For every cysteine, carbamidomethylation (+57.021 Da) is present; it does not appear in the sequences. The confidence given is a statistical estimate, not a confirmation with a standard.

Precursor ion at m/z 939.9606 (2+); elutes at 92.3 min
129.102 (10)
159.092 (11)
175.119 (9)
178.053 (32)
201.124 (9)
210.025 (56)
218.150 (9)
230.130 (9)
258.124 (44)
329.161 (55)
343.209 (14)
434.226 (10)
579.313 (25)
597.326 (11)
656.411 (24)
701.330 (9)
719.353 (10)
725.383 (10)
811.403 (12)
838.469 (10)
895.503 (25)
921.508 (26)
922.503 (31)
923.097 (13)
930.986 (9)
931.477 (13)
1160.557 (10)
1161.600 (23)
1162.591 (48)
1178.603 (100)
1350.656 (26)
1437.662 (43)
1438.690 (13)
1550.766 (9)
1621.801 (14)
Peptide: WAALSGDPQDIYKTDAK - highly likely
PTMs: none; Molecular formula: C84H127N21O28; Calculated mass: 1877.9159 Da; Mass error: -4.9 ppm; Matched intensity: 46%; Protein's organism: Pseudomonas aeruginosa; Observed mass: 1877.907 Da; Order taken from the database: W1-A2, G6-D7, P8-D10, Y12-K13, T14-D15, A16-K17
Assignments:
218.150,y2
434.226,y4
725.383,y6
838.469,y7
1178.603,y10
1350.656,y12
719.353,y13++
1550.766,y14
1621.801,y15
811.403,y15++
258.124,b2
329.161,b3
701.330,b7
129.102,y1-H2O
201.124,y2-NH3
230.130,a2
159.092,W immonium

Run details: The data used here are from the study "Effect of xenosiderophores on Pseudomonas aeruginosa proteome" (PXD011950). Material from Pseudomonas aeruginosa PAO1 was analysed. Conditions of this sample: strain: PAO1; material: cell lysate; medium: iron-starvation medium. Proteins were proteolysed with trypsin. The mass spectrometer used for acquisition was Q Exactive.